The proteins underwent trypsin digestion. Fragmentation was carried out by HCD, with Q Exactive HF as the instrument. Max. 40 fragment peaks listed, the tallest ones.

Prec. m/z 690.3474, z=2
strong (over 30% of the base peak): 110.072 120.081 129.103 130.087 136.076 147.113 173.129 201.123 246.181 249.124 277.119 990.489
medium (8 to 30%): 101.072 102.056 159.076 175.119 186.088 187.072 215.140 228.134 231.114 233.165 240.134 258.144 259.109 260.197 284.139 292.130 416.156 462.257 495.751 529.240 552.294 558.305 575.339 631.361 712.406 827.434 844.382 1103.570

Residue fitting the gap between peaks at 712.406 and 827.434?
A residue mass of 115.027, that of aspartate (D), matches the observed gap of 115.028.

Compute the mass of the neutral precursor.
M = (m/z − 1.00728) × 2 = 1378.680 Da.

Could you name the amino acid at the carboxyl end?
K (lysine).

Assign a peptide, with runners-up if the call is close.
#1 EFIYDHISEVK: high

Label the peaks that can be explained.
147.113,y1
246.181,y2
462.257,y4
575.339,y5
712.406,y6
827.434,y7
990.489,y8
495.751,y8++
1103.570,y9
552.294,y9++
277.119,b2
129.103,y1-H2O
130.087,y1-NH3
558.305,y5-NH3
259.109,b2-H2O
102.056,a1
249.124,a2
173.129,int(IS-CO)
201.123,int(IS)
416.156,int(YDH)
529.240,int(IYDH)
110.072,H immonium
120.081,F immonium
136.076,Y immonium

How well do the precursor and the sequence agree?
+2.4 ppm, based on a calculated m/z of 690.3457.

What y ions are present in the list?
y1, y2, y4, y5, y6, y7, y8 and y9.

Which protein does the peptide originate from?
3-hydroxyanthranilate 3,4-dioxygenase (haao-1, Q19341, Caenorhabditis elegans), residues 187 to 197.